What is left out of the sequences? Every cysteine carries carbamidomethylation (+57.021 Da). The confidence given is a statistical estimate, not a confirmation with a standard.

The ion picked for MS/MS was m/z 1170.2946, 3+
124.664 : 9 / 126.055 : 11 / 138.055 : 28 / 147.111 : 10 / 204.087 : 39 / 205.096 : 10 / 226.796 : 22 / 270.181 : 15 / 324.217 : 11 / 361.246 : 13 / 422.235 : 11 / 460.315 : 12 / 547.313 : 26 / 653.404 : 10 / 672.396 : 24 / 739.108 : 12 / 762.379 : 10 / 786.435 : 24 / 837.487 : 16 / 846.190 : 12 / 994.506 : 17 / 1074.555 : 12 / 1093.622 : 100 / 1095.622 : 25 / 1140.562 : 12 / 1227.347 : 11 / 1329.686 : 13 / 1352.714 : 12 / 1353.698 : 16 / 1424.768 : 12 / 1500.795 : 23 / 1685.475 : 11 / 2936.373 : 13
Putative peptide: AVVFAGLSSQNPGVITIANAVFGSDPPINPDVLTK
Match confidence: 90%
Alternative assignments: nothing close
Mods: none
Elemental formula: C159H254N40O49
Bond coverage: 9 of 34
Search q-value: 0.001
Observed mass: 3507.862 Da
Peptide ends: one end was not made by the enzyme
Ions assigned:
124.664 : 9 <?> / 126.055 : 11 <?> / 138.055 : 28 <?> / 147.111 : 10 <y1> / 204.087 : 39 <?> / 205.096 : 10 <internal FG> / 226.796 : 22 <?> / 270.181 : 15 <b3> / 324.217 : 11 <?> / 361.246 : 13 <y3> / 422.235 : 11 <?> / 460.315 : 12 <y4> / 547.313 : 26 <y10(2+)> / 653.404 : 10 <?> / 672.396 : 24 <y6> / 739.108 : 12 <?> / 762.379 : 10 <?> / 786.435 : 24 <y7> / 837.487 : 16 <?> / 846.190 : 12 <?> / 994.506 : 17 <?> / 1074.555 : 12 <b11> / 1093.622 : 100 <y10> / 1095.622 : 25 <?> / 1140.562 : 12 <?> / 1227.347 : 11 <?> / 1329.686 : 13 <?> / 1352.714 : 12 <y13> / 1353.698 : 16 <?> / 1424.768 : 12 <?> / 1500.795 : 23 <?> / 1685.475 : 11 <?> / 2936.373 : 13 <?>

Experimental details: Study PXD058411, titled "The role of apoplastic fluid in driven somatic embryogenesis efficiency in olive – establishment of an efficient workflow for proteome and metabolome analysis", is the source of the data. The material is from Olea europaea subsp. europaea. Conditions of this sample: strain: cultivar Galega vulgar, embryogenic line; material: conditioned culture medium (secretome). Protease used: trypsin. MS used: Orbitrap Exploris 240.